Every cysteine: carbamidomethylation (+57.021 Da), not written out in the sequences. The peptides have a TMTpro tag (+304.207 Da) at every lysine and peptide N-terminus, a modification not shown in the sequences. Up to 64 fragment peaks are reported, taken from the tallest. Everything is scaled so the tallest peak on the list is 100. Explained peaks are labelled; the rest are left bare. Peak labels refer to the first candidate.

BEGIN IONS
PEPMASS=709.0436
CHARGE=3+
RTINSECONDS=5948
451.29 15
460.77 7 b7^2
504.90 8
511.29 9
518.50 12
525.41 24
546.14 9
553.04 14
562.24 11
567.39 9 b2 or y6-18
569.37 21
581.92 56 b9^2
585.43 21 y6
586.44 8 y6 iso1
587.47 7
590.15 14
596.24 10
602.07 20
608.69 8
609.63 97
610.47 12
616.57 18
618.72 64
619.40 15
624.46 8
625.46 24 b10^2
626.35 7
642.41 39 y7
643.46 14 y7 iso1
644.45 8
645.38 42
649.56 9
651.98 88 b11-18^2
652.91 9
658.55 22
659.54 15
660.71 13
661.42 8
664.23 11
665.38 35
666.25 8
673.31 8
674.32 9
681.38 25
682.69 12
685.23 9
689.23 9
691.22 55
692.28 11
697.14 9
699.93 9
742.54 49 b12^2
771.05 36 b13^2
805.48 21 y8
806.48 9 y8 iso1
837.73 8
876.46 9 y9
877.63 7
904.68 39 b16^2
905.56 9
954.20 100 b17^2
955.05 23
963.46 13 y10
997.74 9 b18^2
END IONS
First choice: DFPGAAGEISAYGPGLVSI - good
Modified residues: only the fixed ones | Elemental formula: C91[13C]7H150N20[15N]2O30 | Error: +1.2 ppm | Matched intensity: 41% | Bonds covered: 9 of 18 | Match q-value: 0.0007 | Source protein: Band 4.1-like protein 2 (EPB41L2, O43491) | Taxon: Homo sapiens | Precursor neutral mass: 2124.109 Da

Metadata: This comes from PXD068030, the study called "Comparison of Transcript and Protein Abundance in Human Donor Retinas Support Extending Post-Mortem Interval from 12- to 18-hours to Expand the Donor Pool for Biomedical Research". The specimen is from Homo sapiens. Experimental condition: material: retina (macular punch inferior to fovea); mixed in multiplex: post-mortem interval 12 h and 18 h, 7 donors; fraction: high pH fraction 25% acetonitrile. Digestion was done with trypsin. Spectra from Orbitrap Eclipse, fragmentation method CID. Fragment masses are of low resolution, good to about 0.5 m/z.